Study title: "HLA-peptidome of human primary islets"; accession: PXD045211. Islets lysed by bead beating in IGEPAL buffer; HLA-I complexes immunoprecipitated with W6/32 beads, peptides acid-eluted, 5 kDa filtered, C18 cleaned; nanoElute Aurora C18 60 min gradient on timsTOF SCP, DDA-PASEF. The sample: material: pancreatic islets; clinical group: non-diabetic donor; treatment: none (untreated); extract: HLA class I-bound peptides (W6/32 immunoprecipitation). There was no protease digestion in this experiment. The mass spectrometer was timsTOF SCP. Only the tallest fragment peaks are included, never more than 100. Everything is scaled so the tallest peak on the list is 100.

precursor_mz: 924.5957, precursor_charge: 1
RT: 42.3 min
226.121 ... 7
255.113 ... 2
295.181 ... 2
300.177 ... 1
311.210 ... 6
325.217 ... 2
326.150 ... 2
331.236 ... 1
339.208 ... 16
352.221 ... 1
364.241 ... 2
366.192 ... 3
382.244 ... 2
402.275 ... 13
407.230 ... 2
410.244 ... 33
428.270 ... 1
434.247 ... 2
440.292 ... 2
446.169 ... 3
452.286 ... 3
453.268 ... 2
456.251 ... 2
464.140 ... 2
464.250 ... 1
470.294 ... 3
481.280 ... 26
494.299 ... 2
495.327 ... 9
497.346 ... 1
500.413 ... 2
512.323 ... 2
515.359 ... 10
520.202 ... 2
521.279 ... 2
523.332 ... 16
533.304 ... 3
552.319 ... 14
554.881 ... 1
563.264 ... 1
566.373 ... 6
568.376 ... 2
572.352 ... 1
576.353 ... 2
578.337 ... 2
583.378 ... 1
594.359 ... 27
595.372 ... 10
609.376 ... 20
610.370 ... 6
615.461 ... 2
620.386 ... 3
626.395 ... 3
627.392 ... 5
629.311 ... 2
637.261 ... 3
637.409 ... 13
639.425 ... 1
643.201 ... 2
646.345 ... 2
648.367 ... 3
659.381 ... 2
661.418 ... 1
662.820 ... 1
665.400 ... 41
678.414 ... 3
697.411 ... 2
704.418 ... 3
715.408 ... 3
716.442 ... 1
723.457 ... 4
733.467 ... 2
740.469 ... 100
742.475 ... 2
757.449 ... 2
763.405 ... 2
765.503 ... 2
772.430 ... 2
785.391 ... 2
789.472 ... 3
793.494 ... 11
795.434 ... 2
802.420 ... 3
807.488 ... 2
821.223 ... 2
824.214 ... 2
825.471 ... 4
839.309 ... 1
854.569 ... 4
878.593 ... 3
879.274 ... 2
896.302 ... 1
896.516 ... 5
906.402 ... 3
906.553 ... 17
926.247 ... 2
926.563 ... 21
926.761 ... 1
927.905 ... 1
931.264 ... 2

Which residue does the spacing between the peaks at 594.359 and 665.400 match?
The residue mass of alanine (A) is 71.037, which matches the gap of 71.041.

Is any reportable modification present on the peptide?
No reportable modification.

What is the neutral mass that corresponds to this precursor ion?
A neutral mass of 923.588 Da follows from (m/z − 1.00728) × 1.

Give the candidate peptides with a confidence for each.
1. ALPQIAAKI (confidence 0.99)

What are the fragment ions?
{"226.121": "PQ internal", "331.236": "y3", "339.208": "LPQ internal", "382.244": "a4", "402.275": "y4", "410.244": "b4", "452.286": "LPQI internal", "481.280": "PQIAA internal", "495.327": "a5", "515.359": "y5", "523.332": "b5", "566.373": "a6", "576.353": "b6-H2O", "594.359": "b6", "595.372": "b6 M+1", "609.376": "PQIAAK internal", "610.370": "PQIAAK internal M+1", "626.395": "y6-NH3", "637.409": "a7", "648.367": "b7-NH3", "665.400": "b7", "723.457": "y7-NH3", "740.469": "y7", "765.503": "a8", "793.494": "b8"}